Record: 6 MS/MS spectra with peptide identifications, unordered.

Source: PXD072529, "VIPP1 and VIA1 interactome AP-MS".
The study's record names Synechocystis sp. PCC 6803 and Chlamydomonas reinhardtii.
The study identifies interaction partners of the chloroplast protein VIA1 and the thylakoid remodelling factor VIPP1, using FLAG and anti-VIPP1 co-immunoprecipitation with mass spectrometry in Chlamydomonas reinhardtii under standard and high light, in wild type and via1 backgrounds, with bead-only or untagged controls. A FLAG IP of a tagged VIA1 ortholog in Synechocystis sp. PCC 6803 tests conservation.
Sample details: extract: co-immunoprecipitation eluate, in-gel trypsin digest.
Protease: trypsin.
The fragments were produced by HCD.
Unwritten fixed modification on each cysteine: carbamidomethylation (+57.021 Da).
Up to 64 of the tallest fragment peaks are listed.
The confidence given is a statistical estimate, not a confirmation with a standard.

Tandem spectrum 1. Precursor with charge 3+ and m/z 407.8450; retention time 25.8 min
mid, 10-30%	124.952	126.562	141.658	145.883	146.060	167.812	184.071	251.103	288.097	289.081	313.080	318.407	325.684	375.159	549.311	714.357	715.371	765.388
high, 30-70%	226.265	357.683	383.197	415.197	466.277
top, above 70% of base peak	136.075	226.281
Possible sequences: {"NDYDTM(+15.99)YKR": "90%"}
Calculated monoisotopic mass: 1220.5132 Da | Bonds covered: 3 of 8
Fragment assignments:
m/z 136.075: imm. Y
m/z 415.197: y6^2
m/z 357.683: y5^2
m/z 383.197: y6-64^2
m/z 466.277: y3
m/z 549.311: y4-64
m/z 325.684: y5-64^2
m/z 765.388: y6-64
m/z 714.357: y5

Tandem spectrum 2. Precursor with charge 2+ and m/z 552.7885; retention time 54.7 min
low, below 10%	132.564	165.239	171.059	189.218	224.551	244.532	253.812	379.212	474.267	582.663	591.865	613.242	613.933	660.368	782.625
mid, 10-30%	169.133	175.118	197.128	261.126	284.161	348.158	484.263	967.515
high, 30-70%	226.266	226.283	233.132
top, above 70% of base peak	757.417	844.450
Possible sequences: {"M(+15.99)ISPSVLADR": "99%"}
Calculated monoisotopic mass: 1103.5645 Da | Bonds covered: 5 of 9
Fragment assignments:
m/z 844.450: y8
m/z 757.417: y7
m/z 233.132: a2
m/z 261.126: b2
m/z 175.118: y1
m/z 284.161: b3-64
m/z 197.128: b2-64
m/z 348.158: b3
m/z 474.267: y4
m/z 660.368: y6
m/z 379.212: y7^2

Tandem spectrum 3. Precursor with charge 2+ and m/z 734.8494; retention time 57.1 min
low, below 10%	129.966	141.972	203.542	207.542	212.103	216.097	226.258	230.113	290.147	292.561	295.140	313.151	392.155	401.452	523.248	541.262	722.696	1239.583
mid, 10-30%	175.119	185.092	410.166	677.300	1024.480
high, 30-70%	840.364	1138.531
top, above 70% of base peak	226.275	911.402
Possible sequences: {"GATTNIAYNCLDR": "99%"}
Calculated monoisotopic mass: 1467.6776 Da | Bonds covered: 8 of 12
Fragment assignments:
m/z 911.402: y7
m/z 840.364: y6
m/z 1138.531: y9
m/z 1024.480: y8
m/z 175.119: y1
m/z 677.300: y5
m/z 1239.583: y10
m/z 212.103: b3-18
m/z 216.097: int. TN
m/z 541.262: b6-17
m/z 313.151: b4-18
m/z 290.147: y2
m/z 230.113: b3

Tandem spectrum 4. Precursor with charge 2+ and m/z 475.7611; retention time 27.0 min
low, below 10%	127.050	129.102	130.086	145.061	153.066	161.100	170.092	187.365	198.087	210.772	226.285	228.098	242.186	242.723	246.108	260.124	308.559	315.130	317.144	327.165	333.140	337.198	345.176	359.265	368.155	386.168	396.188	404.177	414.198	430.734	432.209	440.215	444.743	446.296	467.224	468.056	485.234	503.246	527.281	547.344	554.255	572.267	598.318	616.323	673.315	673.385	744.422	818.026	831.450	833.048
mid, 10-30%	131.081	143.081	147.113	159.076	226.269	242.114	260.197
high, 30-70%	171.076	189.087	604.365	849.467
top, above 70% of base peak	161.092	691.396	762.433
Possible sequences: {"TSASGTSVLK": "99%"}
Calculated monoisotopic mass: 949.5080 Da | Bonds covered: 9 of 9
Fragment assignments:
m/z 762.433: y8
m/z 161.092: a2
m/z 691.396: y7
m/z 171.076: b2-18
m/z 189.087: b2
m/z 604.365: y6
m/z 849.467: y9
m/z 242.114: b3-18
m/z 131.081: int. SA-28
m/z 147.113: y1
m/z 260.197: y2
m/z 159.076: int. SA
m/z 547.344: y5
m/z 145.061: int. SG
m/z 446.296: y4
m/z 744.422: y8-18
m/z 130.086: y1-17
m/z 129.102: y1-18
m/z 359.265: y3
m/z 246.108: int. SAS
m/z 673.385: y7-18
m/z 831.450: y9-18
m/z 386.168: b5-18
m/z 228.098: int. SAS-18
m/z 345.176: int. GTSV
m/z 404.177: b5
m/z 260.124: b3
m/z 127.050: int. SG-18
m/z 317.144: int. ASGT
m/z 242.186: y2-18
m/z 337.198: y7-18^2
m/z 333.140: int. SGTS
m/z 673.315: b8-18

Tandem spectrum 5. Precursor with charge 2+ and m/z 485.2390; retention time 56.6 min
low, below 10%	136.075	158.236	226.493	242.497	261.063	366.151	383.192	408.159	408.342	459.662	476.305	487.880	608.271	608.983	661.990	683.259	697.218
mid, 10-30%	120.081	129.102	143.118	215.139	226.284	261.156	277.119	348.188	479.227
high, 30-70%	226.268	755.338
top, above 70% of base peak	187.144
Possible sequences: {"TLFEMSNK": "99%"}
Calculated monoisotopic mass: 968.4637 Da | Bonds covered: 5 of 7
Fragment assignments:
m/z 187.144: a2
m/z 755.338: y6
m/z 120.081: imm. F
m/z 215.139: b2
m/z 479.227: y4
m/z 129.102: y1-18
m/z 261.156: y2
m/z 348.188: y3
m/z 277.119: int. FE
m/z 608.271: y5
m/z 408.159: int. FEM

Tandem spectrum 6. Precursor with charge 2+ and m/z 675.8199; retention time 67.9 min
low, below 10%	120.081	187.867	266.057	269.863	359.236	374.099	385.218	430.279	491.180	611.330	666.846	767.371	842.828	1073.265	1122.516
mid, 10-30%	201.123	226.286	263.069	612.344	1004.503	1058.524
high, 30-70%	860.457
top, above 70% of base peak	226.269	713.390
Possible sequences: {"VEDM(+15.99)FPADAIAR": "90%"}
Calculated monoisotopic mass: 1349.6286 Da | Bonds covered: 5 of 11
Fragment assignments:
m/z 713.390: y7
m/z 860.457: y8
m/z 263.069: int. DM(+15.99)
m/z 1058.524: y10-64
m/z 201.123: a2
m/z 491.180: b4
m/z 430.279: y4
m/z 120.081: imm. F
m/z 1122.516: y10
m/z 359.236: y3